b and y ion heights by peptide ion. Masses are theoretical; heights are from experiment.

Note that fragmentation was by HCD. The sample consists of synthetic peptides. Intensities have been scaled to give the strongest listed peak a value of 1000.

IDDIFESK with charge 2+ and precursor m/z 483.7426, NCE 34
1. 147.113 ... 130 (y_1)
2. 229.118 ... 430 (b_2)
3. 234.145 ... 680 (y_2)
4. 344.145 ... 610 (b_3)
5. 363.187 ... 270 (y_3)
6. 510.256 ... 580 (y_4)
7. 623.340 ... 290 (y_5)
8. 738.367 ... 570 (y_6)
9. 853.394 ... 1000 (y_7)

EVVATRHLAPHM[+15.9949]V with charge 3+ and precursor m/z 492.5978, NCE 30
1. 118.086 ... 28 (y_1)
2. 229.118 ... 319 (b_2)
3. 265.122 ... 319 (y_2)
4. 328.187 ... 28 (b_3)
5. 399.224 ... 69 (b_4)
6. 402.181 ... 153 (y_3)
7. 410.710 ... 28 (y_7++)
8. 488.761 ... 56 (y_8++)
9. 489.280 ... 56 (b_9++)
10. 499.233 ... 472 (y_4)
11. 539.285 ... 208 (y_9++)
12. 570.270 ... 125 (y_5)
13. 574.803 ... 792 (y_10++)
14. 606.336 ... 56 (b_11++)
15. 624.338 ... 1000 (y_11++)
16. 673.872 ... 56 (y_12++)
17. 793.432 ... 56 (b_7)

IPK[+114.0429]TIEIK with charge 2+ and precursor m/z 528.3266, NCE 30
1. 147.113 ... 110 (y_1)
2. 211.144 ... 20 (b_2)
3. 260.197 ... 160 (y_2)
4. 389.239 ... 10 (y_3)
5. 423.258 ... 10 (y_6++)
6. 453.282 ... 30 (b_3)
7. 471.785 ... 1000 (y_7++)
8. 554.330 ... 20 (b_4)
9. 603.371 ... 40 (y_5)
10. 667.414 ... 10 (b_5)
11. 796.456 ... 150 (b_6)
12. 845.509 ... 70 (y_6)
13. 909.540 ... 40 (b_7)
14. 942.562 ... 170 (y_7)

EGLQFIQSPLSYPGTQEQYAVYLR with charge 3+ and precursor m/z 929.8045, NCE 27
1. 175.119 ... 57 (y_1)
2. 288.203 ... 57 (y_2)
3. 428.214 ... 57 (b_4)
4. 451.266 ... 200 (y_3)
5. 550.335 ... 86 (y_4)
6. 575.282 ... 71 (b_5)
7. 621.372 ... 114 (y_5)
8. 688.366 ... 86 (b_6)
9. 712.862 ... 1000 (y_12++)
10. 784.435 ... 114 (y_6)
11. 794.394 ... 171 (y_13++)
12. 816.425 ... 129 (b_7)
13. 837.910 ... 14 (y_14++)
14. 903.457 ... 171 (b_8)
15. 912.494 ... 129 (y_7)
16. 942.978 ... 71 (y_16++)
17. 986.494 ... 43 (y_17++)
18. 1000.510 ... 14 (b_9)
19. 1041.536 ... 157 (y_8)
20. 1113.594 ... 43 (b_10)
21. 1169.595 ... 86 (y_9)
22. 1200.626 ... 57 (b_11)
23. 1244.629 ... 43 (y_21++)
24. 1270.643 ... 43 (y_10)
25. 1327.664 ... 71 (y_11)
26. 1363.689 ... 57 (b_12)
27. 1424.717 ... 371 (y_12)
28. 1587.780 ... 29 (y_13)
29. 1674.812 ... 14 (y_14)

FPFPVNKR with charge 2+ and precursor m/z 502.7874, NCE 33
1. 175.119 ... 80 (y_1)
2. 245.128 ... 320 (b_2)
3. 303.214 ... 20 (y_2)
4. 307.193 ... 250 (y_5++)
5. 380.727 ... 120 (y_6++)
6. 392.197 ... 40 (b_3)
7. 417.257 ... 30 (y_3)
8. 429.253 ... 250 (y_7++)
9. 516.325 ... 60 (y_4)
10. 613.378 ... 1000 (y_5)
11. 760.446 ... 400 (y_6)
12. 857.499 ... 90 (y_7)

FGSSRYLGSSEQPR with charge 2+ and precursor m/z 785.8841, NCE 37
1. 175.119 ... 333 (y_1)
2. 205.097 ... 250 (b_2)
3. 272.172 ... 458 (y_2)
4. 292.129 ... 125 (b_3)
5. 400.230 ... 375 (y_3)
6. 529.273 ... 42 (y_4)
7. 535.262 ... 250 (b_5)
8. 616.305 ... 125 (y_5)
9. 640.323 ... 83 (y_11++)
10. 698.326 ... 125 (b_6)
11. 703.337 ... 167 (y_6)
12. 712.350 ... 42 (y_13++)
13. 760.358 ... 1000 (y_7)
14. 811.410 ... 83 (b_7)
15. 868.431 ... 42 (b_8)
16. 873.442 ... 625 (y_8)
17. 955.463 ... 83 (b_9)
18. 1036.506 ... 708 (y_9)
19. 1042.495 ... 167 (b_10)
20. 1171.538 ... 667 (b_11)
21. 1299.596 ... 375 (b_12)
22. 1396.649 ... 42 (b_13)

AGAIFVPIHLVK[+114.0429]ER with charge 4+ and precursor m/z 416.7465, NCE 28
1. 129.066 ... 50 (b_2)
2. 175.119 ... 30 (y_1)
3. 200.103 ... 100 (b_3)
4. 304.162 ... 30 (y_2)
5. 313.187 ... 140 (b_4)
6. 369.221 ... 160 (y_8+++)
7. 448.259 ... 620 (y_6++)
8. 460.255 ... 190 (b_5)
9. 504.801 ... 80 (y_7++)
10. 546.299 ... 110 (y_3)
11. 553.327 ... 1000 (y_8++)
12. 602.862 ... 100 (y_9++)
13. 645.368 ... 220 (y_4)
14. 676.396 ... 70 (y_10++)
15. 758.452 ... 260 (y_5)
16. 895.511 ... 180 (y_6)
17. 1008.595 ... 30 (y_7)
18. 1105.648 ... 20 (y_8)

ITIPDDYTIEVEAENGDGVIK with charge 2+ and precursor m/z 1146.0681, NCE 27
1. 215.139 ... 140 (b_2)
2. 416.287 ... 120 (y_4)
3. 588.335 ... 80 (y_6)
4. 702.378 ... 110 (y_7)
5. 831.421 ... 100 (y_8)
6. 902.458 ... 190 (y_9)
7. 982.460 ... 1000 (y_18++)
8. 1031.500 ... 340 (y_10)
9. 1039.002 ... 270 (y_19++)
10. 1130.569 ... 260 (y_11)
11. 1259.611 ... 420 (y_12)
12. 1260.636 ... 240 (b_11)
13. 1372.695 ... 230 (y_13)
14. 1473.743 ... 150 (y_14)
15. 1636.807 ... 70 (y_15)
16. 1751.833 ... 60 (y_16)
17. 1963.913 ... 270 (y_18)

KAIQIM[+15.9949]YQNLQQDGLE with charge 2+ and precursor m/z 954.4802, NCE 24
1. 148.060 ... 196 (y_1)
2. 200.139 ... 103 (b_2)
3. 261.145 ... 206 (y_2)
4. 313.223 ... 351 (b_3)
5. 318.166 ... 103 (y_3)
6. 433.193 ... 371 (y_4)
7. 441.282 ... 227 (b_4)
8. 553.787 ... 165 (b_9++)
9. 554.366 ... 608 (b_5)
10. 561.251 ... 887 (y_5)
11. 610.329 ... 320 (b_10++)
12. 674.358 ... 268 (b_11++)
13. 689.310 ... 505 (y_6)
14. 701.401 ... 516 (b_6)
15. 738.387 ... 392 (b_12++)
16. 795.901 ... 423 (b_13++)
17. 802.394 ... 165 (y_7)
18. 824.412 ... 1000 (b_14++)
19. 864.465 ... 371 (b_7)
20. 880.954 ... 526 (b_15++)
21. 916.437 ... 175 (y_8)
22. 992.523 ... 412 (b_8)
23. 1044.496 ... 103 (y_9)
24. 1106.566 ... 299 (b_9)
25. 1207.559 ... 113 (y_10)
26. 1219.650 ... 701 (b_10)
27. 1347.709 ... 505 (b_11)
28. 1354.594 ... 62 (y_11)
29. 1475.767 ... 113 (b_12)

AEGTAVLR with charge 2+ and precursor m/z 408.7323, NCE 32
1. 175.119 ... 280 (y_1)
2. 201.087 ... 240 (b_2)
3. 258.108 ... 30 (b_3)
4. 288.203 ... 170 (y_2)
5. 387.271 ... 170 (y_3)
6. 458.309 ... 220 (y_4)
7. 559.356 ... 110 (y_5)
8. 616.378 ... 1000 (y_6)
9. 745.420 ... 90 (y_7)

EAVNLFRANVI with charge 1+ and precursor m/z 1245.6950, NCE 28
1. 414.198 ... 180 (b_4)
2. 527.282 ... 250 (b_5)
3. 572.352 ... 150 (y_5)
4. 719.420 ... 220 (y_6)
5. 830.452 ... 730 (b_7)
6. 832.504 ... 160 (y_7)
7. 1015.532 ... 220 (b_9)
8. 1114.600 ... 640 (b_10)
9. 1116.652 ... 1000 (y_10)

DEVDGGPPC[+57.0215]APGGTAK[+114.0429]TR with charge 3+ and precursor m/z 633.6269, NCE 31
1. 175.119 ... 20 (y_1)
2. 245.077 ... 780 (b_2)
3. 276.167 ... 40 (y_2)
4. 344.145 ... 90 (b_3)
5. 345.698 ... 10 (y_5++)
6. 451.246 ... 450 (y_8++)
7. 459.172 ... 30 (b_4)
8. 486.765 ... 40 (y_9++)
9. 518.305 ... 40 (y_3)
10. 573.215 ... 40 (b_6)
11. 589.342 ... 60 (y_4)
12. 615.306 ... 110 (y_11++)
13. 663.833 ... 1000 (y_12++)
14. 670.268 ... 30 (b_7)
15. 690.389 ... 40 (y_5)
16. 692.344 ... 110 (y_13++)
17. 720.854 ... 110 (y_14++)
18. 747.411 ... 70 (y_6)
19. 767.321 ... 10 (b_8)
20. 778.368 ... 130 (y_15++)
21. 804.432 ... 170 (y_7)
22. 827.902 ... 60 (y_16++)
23. 901.485 ... 920 (y_8)
24. 927.351 ... 10 (b_9)
25. 972.522 ... 140 (y_9)
26. 998.388 ... 20 (b_10)
27. 1132.553 ... 50 (y_10)
28. 1229.606 ... 150 (y_11)

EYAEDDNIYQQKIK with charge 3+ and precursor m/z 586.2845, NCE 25
1. 147.113 ... 40 (y_1)
2. 260.197 ... 20 (y_2)
3. 293.113 ... 20 (b_2)
4. 404.240 ... 30 (y_6++)
5. 517.803 ... 50 (y_8++)
6. 575.317 ... 150 (y_9++)
7. 632.830 ... 760 (y_10++)
8. 644.409 ... 40 (y_5)
9. 697.352 ... 730 (y_11++)
10. 732.870 ... 1000 (y_12++)
11. 807.472 ... 110 (y_6)
12. 814.402 ... 50 (y_13++)

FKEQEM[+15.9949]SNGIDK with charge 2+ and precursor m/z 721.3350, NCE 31
1. 147.113 ... 370 (y_1)
2. 262.140 ... 730 (y_2)
3. 276.171 ... 810 (b_2)
4. 375.224 ... 70 (y_3)
5. 405.213 ... 440 (b_3)
6. 432.245 ... 220 (y_4)
7. 505.716 ... 20 (b_8++)
8. 533.272 ... 110 (b_4)
9. 534.227 ... 30 (b_9++)
10. 546.288 ... 150 (y_5)
11. 583.753 ... 20 (y_10++)
12. 633.320 ... 330 (y_6)
13. 647.801 ... 710 (y_11++)
14. 662.314 ... 140 (b_5)
15. 780.356 ... 270 (y_7)
16. 809.350 ... 60 (b_6)
17. 896.382 ... 40 (b_7)
18. 909.398 ... 320 (y_8)
19. 1010.425 ... 50 (b_8)
20. 1037.457 ... 320 (y_9)
21. 1067.446 ... 170 (b_9)
22. 1166.499 ... 1000 (y_10)
23. 1180.530 ... 130 (b_10)
24. 1294.594 ... 20 (y_11)
25. 1295.557 ... 150 (b_11)